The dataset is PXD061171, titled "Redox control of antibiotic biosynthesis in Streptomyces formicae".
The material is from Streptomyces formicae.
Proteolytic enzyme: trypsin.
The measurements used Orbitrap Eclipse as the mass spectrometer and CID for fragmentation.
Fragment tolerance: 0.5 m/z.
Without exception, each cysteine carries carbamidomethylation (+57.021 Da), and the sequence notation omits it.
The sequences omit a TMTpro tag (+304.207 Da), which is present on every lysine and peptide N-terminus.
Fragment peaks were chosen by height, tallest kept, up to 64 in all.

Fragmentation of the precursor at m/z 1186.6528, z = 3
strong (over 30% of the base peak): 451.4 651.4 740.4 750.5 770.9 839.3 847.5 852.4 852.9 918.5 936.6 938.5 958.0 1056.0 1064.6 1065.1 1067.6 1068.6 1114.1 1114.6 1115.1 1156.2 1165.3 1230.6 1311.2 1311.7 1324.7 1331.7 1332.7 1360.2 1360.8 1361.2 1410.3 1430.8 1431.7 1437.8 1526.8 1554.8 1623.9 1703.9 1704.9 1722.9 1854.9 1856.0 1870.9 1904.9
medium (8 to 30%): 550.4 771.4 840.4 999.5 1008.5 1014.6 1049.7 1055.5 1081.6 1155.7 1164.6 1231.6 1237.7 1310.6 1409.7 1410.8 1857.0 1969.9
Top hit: NYKPTAEGAYPITLVTYEVVCEK [firm, 99%]
PTMs: only the fixed ones; Chemical formula: C144[13C]21H260N30[15N]6O47S; Theoretical neutral mass: 3556.9309 Da; Error: +1.6 ppm; Matched intensity: 50%; Bond coverage: 12 of 22; Source protein: Phosphate-binding protein (KY5_3809, A0A291QBG6); Location: 302-324; Organism: Streptomyces formicae; Observed mass: 3556.937 Da
Assigned peaks:
* 451.4 = y1
* 740.4 = y3
* 839.3 = y4
* 938.5 = y5
* 1067.6 = y6
* 1230.6 = y7
* 1331.7 = y8
* 1430.8 = y9
* 1854.9 = y13
* 1014.6 = b3
* 770.9 = b9^2
* 1703.9 = b10
* 852.4 = b10^2
* 1008.5 = b13^2
* 1065.1 = b14^2
* 1114.6 = b15^2
* 1311.2 = b18^2
* 1360.2 = b19^2
* 1409.7 = b20^2
* 1554.8 = b22^2
* 1049.7 = y6-H2O
* 1055.5 = b14-H2O^2
* 1155.7 = b16-H2O^2
* 999.5 = b13-NH3^2 or b13-H2O^2
* 1164.6 = b16^2 or y18-H2O^2
* 840.4 = y4 iso1
* 1068.6 = y6 iso1
* 1231.6 = y7 iso1
* 1332.7 = y8 iso1
* 1431.7 = y9 iso1
* 1704.9 = b10 iso1
* 1856.0 = y13 iso1